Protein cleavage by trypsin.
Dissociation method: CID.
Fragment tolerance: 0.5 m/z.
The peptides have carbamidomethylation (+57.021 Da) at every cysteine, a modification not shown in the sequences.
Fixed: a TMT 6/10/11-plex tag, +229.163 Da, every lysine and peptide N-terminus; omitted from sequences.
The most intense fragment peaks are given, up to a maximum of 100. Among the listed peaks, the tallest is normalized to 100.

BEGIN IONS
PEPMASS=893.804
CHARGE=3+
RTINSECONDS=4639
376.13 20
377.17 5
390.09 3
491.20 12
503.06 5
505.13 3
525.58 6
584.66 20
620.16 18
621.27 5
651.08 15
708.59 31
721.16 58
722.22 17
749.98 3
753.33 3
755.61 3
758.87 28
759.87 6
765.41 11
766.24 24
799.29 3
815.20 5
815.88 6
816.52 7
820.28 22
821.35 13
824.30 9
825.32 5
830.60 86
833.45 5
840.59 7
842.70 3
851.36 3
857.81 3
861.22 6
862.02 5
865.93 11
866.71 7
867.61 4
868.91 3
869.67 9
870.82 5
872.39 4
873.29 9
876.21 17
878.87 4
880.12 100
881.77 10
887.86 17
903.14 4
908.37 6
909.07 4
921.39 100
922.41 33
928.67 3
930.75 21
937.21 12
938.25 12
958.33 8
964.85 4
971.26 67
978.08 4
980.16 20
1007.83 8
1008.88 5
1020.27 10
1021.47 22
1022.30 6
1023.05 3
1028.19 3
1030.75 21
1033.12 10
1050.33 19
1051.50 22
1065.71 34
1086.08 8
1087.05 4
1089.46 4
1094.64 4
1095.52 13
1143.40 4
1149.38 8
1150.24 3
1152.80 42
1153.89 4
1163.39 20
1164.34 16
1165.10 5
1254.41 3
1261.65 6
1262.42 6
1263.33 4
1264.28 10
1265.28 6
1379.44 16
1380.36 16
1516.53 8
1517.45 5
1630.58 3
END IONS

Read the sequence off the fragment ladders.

Precursor m/z 893.804 at 3+ works out to 2678.390 Da neutral mass.

Take water plus a proton (19.018) as the start and read the y series from the C-terminus:
y1 376.13: +357.11 = K(+229.16)
y2 491.20: +115.07 = D
y3 620.16: +128.96 = E
y4 721.16: +101.00 = T
y5 820.28: +99.12 = V
y6 921.39: +101.11 = T
y7 1020.27: +98.88 = V
y8 1149.38: +129.11 = E
y10 1379.44: +230.06 = a mass that would fit D + D, or E + T, or M + V
y11 1516.53: +137.09 = H
The whole peptide (MH+) lies 1162.87 above the last y ion, matching a stretch of undetermined residues

b series from the N-terminal end, starting value H+ (1.007):
b1 390.09: +389.08 = C(+57.02) with the terminal +229.16
b2 503.06: +112.97 = L/I
b4 753.33: +250.27 = a mass that would fit H + L/I, or S + Y
b5 824.30: +70.97 = A
b6 937.21: +112.91 = L/I
b7 1050.33: +113.12 = L/I
b8 1163.39: +113.06 = L/I

Partial sequence: CL[gap 250.27]ALLLH[gap 230.06]EVTVTEDK. Mass does not tell L from I, so L stands for either.

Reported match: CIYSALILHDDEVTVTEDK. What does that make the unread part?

YS accounts for the 250.27 gap (calc. 250.095).
DD accounts for the 230.06 gap (calc. 230.054).
Peptide mass: 2678.388 Da (calculated).

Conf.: 99%
Assigned peaks: 376.13 [y1] | 377.17 [y1 isotope] | 390.09 [b1] | 491.20 [y2] | 503.06 [b2] | 620.16 [y3] | 621.27 [y3 isotope] | 651.08 [b9²⁺] | 708.59 [b10²⁺] | 721.16 [y4] | 722.22 [y4 isotope] | 753.33 [b4] | 758.87 [y11²⁺] | 766.24 [b11²⁺] | 815.20 [y12²⁺] | 820.28 [y5] | 821.35 [y5 isotope] | 824.30 [b5] | 825.32 [b5 isotope] | 830.60 [b12²⁺] | 880.12 [b13²⁺] | 887.86 [p-H2O³⁺] | 921.39 [y6] | 922.41 [y6 isotope] | 930.75 [b14²⁺] | 937.21 [b6] | 980.16 [b15²⁺] | 1020.27 [y7] | 1021.47 [b16-H2O²⁺] | 1030.75 [b16²⁺] | 1050.33 [b7] | 1095.52 [b17²⁺] | 1143.40 [b18-H2O²⁺] | 1149.38 [y8] | 1150.24 [y8 isotope] | 1152.80 [b18²⁺] | 1163.39 [b8] | 1164.34 [b8 isotope] | 1379.44 [y10] | 1380.36 [y10 isotope] | 1516.53 [y11] | 1517.45 [y11 isotope]